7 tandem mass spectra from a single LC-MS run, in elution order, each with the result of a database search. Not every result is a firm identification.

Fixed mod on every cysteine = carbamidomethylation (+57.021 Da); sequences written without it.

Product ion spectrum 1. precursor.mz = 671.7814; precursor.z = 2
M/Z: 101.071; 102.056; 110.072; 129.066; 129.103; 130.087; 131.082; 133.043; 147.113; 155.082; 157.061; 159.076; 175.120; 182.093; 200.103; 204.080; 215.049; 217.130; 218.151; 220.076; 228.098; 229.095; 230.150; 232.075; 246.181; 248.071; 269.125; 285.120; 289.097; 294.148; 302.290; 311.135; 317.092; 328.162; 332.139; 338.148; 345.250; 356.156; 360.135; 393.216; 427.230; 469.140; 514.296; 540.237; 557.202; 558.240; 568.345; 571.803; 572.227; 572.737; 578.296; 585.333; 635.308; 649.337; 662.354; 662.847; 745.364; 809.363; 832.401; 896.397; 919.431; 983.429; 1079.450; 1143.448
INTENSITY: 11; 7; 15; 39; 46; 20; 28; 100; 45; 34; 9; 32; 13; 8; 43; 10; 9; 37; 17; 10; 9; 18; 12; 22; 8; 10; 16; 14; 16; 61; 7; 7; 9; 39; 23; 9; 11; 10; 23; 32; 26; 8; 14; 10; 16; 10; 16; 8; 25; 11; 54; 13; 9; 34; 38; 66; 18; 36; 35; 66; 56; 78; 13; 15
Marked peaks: 101.071 = a(2); 129.066 = b(2); 129.103 = y(1)-H2O; 130.087 = y(1)-NH3; 133.043 = immonium C(cam); 147.113 = y(1); 182.093 = b(3)-H2O; 200.103 = b(3); 230.150 = y(2)-CH4SO; 289.097 = internal GAC; 294.148 = y(2); 332.139 = a(4); 360.135 = b(4); 393.216 = y(3); 514.296 = y(5)-CH4SO; 540.237 = y(10)-CH4SO^2; 572.227 = y(10)^2; 578.296 = y(5); 585.333 = y(6)-CH4SO; 649.337 = y(6); 745.364 = y(7)-CH4SO; 809.363 = y(7); 832.401 = y(8)-CH4SO; 896.397 = y(8); 919.431 = y(9)-CH4SO; 983.429 = y(9); 1143.448 = y(10)
ID: AGACSSCAGQVM(ox)K
Confidence: 99%
Elemental formula: C50H87N17O20S3; Calculated mass: 1341.5475 Da; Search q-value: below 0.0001

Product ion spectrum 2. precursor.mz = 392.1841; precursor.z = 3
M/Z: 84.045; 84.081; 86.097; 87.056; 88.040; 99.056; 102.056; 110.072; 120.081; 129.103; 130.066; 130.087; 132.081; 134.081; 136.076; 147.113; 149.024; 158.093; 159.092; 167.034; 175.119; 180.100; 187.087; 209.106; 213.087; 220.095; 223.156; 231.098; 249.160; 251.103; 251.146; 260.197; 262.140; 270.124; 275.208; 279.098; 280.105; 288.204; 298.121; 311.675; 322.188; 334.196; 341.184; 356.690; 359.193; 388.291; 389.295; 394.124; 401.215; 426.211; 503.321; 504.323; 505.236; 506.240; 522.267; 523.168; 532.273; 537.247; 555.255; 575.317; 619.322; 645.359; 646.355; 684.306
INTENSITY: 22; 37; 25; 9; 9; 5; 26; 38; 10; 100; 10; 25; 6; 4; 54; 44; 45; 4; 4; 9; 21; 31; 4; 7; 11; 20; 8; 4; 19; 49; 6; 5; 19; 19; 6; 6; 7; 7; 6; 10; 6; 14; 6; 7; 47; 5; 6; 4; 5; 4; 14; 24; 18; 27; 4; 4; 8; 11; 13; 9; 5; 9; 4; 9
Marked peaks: 84.045 = immonium E-H2O; 84.081 = immonium K-NH3; 87.056 = immonium N; 88.040 = immonium D; 102.056 = a(1); 129.103 = y(1)-H2O; 130.087 = y(1)-NH3; 147.113 = y(1); 159.092 = immonium W; 180.100 = y(3)^2; 262.140 = y(2); 298.121 = b(2)-H2O; 341.184 = y(3)-H2O; 359.193 = y(3); 426.211 = b(3)-H2O; 555.255 = b(4)-H2O; 684.306 = b(5)-H2O
ID: EWKEENPDK
Confidence: 90%
Elemental formula: C51H75N13O19; Calculated mass: 1173.5302 Da; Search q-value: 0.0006

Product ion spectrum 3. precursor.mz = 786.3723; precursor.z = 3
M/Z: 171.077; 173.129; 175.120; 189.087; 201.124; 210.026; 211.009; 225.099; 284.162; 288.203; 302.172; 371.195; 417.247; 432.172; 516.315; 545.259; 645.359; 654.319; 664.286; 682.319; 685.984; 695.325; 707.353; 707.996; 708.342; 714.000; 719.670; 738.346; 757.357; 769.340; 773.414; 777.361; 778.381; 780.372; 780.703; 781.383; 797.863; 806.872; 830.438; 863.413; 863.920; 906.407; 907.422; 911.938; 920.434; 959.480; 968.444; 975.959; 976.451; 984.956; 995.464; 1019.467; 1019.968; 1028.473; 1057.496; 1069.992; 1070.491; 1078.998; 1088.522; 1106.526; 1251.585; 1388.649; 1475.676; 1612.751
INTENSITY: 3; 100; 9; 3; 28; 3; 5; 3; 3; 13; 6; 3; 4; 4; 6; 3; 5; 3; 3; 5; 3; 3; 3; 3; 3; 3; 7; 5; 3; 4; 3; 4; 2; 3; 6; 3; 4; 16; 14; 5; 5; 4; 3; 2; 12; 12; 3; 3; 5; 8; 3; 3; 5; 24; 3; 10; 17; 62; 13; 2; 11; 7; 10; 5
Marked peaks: 171.077 = internal TS-H2O; 173.129 = a(2); 175.120 = y(1); 189.087 = internal TS; 201.124 = b(2); 225.099 = internal HS; 284.162 = b(3)-H2O; 288.203 = y(2); 302.172 = b(3); 371.195 = b(4)-H2O; 417.247 = y(3); 432.172 = internal TSEN; 516.315 = y(4); 545.259 = b(10)-NH3^2; 645.359 = y(5); 685.984 = y(17)^3; 719.670 = y(18)^3; 738.346 = y(12)^2; 757.357 = y(19)^3; 773.414 = y(6); 780.372 = p-H2O^3; 780.703 = p-NH3^3; 797.863 = y(13)-H2O^2; 806.872 = y(13)^2; 830.438 = y(7); 863.413 = y(14)^2; 863.920 = y(14)^2 isotope; 920.434 = y(15)^2; 959.480 = y(8); 975.959 = y(16)-H2O^2; 976.451 = y(16)-NH3^2; 984.956 = y(16)^2; 1019.467 = y(17)-H2O^2; 1019.968 = y(17)-NH3^2; 1028.473 = y(17)^2; 1069.992 = y(18)-H2O^2; 1070.491 = y(18)-H2O^2 isotope; 1078.998 = y(18)^2; 1088.522 = y(9); 1106.526 = b(10); 1251.585 = y(10); 1388.649 = y(11); 1475.676 = y(12); 1612.751 = y(13)
ID: SITSENIHSHYEEGQEVEIR
Confidence: 99%
Elemental formula: C99H153N29O38; Calculated mass: 2356.0931 Da; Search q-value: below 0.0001

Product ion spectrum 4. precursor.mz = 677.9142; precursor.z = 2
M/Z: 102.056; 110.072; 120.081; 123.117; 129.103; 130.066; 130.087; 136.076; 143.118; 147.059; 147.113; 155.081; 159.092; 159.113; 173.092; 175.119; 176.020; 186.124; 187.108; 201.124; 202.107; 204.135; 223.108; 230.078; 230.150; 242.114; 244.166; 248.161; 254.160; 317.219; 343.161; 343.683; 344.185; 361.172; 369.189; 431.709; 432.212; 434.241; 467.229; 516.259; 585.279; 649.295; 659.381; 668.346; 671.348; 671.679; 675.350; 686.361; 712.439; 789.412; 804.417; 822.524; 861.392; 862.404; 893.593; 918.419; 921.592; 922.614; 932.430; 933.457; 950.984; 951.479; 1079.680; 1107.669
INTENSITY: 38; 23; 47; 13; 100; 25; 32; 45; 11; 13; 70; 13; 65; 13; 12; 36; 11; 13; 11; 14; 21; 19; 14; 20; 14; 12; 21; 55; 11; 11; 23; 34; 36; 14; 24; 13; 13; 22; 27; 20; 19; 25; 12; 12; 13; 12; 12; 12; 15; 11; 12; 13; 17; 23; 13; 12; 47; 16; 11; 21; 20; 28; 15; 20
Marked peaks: 129.103 = a(2); 130.087 = y(1)-NH3; 147.113 = y(1); 159.092 = immonium W; 230.150 = y(2)-H2O; 248.161 = y(2); 434.241 = y(3); 822.524 = b(8); 893.593 = a(9); 921.592 = b(9); 1079.680 = a(10); 1107.669 = b(10)
ID: GVVLRPSLVWTK
Confidence: 90%
Elemental formula: C64H107N17O15; Calculated mass: 1353.8133 Da; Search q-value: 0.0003

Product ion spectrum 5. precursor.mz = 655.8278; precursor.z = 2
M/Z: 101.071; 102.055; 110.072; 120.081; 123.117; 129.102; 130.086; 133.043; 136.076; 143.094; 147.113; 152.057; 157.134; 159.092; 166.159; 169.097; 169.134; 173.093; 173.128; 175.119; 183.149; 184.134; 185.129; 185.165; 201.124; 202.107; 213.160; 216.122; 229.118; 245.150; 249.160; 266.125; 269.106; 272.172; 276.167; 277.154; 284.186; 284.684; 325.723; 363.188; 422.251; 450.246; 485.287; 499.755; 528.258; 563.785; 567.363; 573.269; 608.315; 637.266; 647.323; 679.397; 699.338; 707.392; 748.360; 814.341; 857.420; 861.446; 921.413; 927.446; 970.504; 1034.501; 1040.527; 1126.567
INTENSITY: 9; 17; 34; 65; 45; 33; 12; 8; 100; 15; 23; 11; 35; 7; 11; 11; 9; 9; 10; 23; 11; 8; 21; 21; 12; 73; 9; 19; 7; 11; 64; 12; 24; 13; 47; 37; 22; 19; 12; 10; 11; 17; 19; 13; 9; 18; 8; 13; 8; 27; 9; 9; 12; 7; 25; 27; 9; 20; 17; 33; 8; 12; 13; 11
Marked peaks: 129.102 = y(1)-H2O; 130.086 = y(1)-NH3; 136.076 = immonium Y; 147.113 = y(1); 249.160 = a(2); 277.154 = b(2); 573.269 = y(5)-CH4SO; 637.266 = y(5); 857.420 = y(8)-CH4SO; 921.413 = y(8); 970.504 = y(9)-CH4SO; 1034.501 = y(9)
ID: LYIGNLPM(ox)DMK
Confidence: 45%
Alternatives: LYIGNLPMDM(ox)K [40%]

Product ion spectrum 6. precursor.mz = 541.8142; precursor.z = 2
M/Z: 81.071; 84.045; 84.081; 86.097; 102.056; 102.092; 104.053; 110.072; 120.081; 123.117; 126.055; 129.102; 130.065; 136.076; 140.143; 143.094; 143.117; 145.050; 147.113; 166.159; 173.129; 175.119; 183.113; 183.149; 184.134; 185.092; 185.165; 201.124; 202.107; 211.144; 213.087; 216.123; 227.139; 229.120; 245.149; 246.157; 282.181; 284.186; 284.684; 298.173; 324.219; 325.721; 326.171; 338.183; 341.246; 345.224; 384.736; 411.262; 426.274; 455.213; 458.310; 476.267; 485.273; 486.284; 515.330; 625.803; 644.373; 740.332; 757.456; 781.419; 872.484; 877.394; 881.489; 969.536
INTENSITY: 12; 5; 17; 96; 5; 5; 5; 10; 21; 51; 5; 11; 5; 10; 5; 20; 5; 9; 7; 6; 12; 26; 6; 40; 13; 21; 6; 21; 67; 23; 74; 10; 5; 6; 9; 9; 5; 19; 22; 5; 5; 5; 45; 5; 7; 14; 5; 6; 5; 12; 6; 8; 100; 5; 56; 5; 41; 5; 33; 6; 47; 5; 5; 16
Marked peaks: 84.045 = immonium E-H2O; 86.097 = immonium L/I; 102.056 = immonium E; 175.119 = y(1); 183.149 = a(2); 185.092 = internal PD-CO; 201.124 = internal DL-CO; 211.144 = b(2); 213.087 = internal PD; 229.120 = internal DL; 246.157 = y(2); 298.173 = a(3); 326.171 = b(3); 345.224 = y(3); 455.213 = internal PDLE; 458.310 = y(4); 476.267 = y(9)-H2O^2; 485.273 = y(9)^2; 515.330 = y(5); 644.373 = y(6); 757.456 = y(7); 872.484 = y(8); 969.536 = y(9)
ID: LPDLEGIVAR
Confidence: 99%
Elemental formula: C48H83N13O15; Calculated mass: 1081.6132 Da; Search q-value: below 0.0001

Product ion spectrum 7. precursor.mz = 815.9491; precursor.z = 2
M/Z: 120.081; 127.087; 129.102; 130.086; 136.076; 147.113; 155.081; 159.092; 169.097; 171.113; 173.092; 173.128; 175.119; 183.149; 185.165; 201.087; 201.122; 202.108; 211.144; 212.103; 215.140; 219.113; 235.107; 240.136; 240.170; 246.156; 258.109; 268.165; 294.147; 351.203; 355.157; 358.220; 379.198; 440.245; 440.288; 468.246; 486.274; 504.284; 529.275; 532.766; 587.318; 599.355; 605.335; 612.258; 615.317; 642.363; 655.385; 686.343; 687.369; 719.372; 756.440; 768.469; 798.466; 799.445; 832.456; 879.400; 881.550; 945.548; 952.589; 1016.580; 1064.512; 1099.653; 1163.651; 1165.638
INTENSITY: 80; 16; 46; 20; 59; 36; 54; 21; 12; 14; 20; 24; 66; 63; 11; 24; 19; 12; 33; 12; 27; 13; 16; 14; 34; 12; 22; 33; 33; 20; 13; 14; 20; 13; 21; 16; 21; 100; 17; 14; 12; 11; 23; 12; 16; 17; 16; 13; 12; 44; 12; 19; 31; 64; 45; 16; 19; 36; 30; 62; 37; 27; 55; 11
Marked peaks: 120.081 = immonium F; 127.087 = internal GP-CO; 129.102 = y(1)-H2O; 130.086 = y(1)-NH3; 147.113 = y(1); 155.081 = internal GP; 173.092 = a(2); 183.149 = internal PI-CO; 201.087 = b(2); 211.144 = internal PI; 219.113 = internal FA; 258.109 = b(3); 268.165 = internal GPI; 294.147 = y(2); 355.157 = b(4); 440.288 = y(4)-CH4SO; 468.246 = b(5); 486.274 = y(4)-H2O; 504.284 = y(4); 587.318 = y(5)-H2O; 605.335 = y(5); 615.317 = b(6); 686.343 = b(7); 719.372 = y(6); 799.445 = b(8); 832.456 = y(7); 881.550 = y(8)-CH4SO; 945.548 = y(8); 1016.580 = y(9); 1099.653 = y(10)-CH4SO; 1163.651 = y(10)
ID: AEGPIFALINTPIM(ox)K
Confidence: 99%
Elemental formula: C75H123N17O21S; Calculated mass: 1629.8800 Da; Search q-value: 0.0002

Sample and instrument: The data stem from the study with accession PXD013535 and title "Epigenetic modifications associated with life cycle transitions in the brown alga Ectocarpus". Material from Ectocarpus siliculosus was analysed. Enzyme: trypsin. Spectra from Q Exactive HF-X, fragmentation method HCD.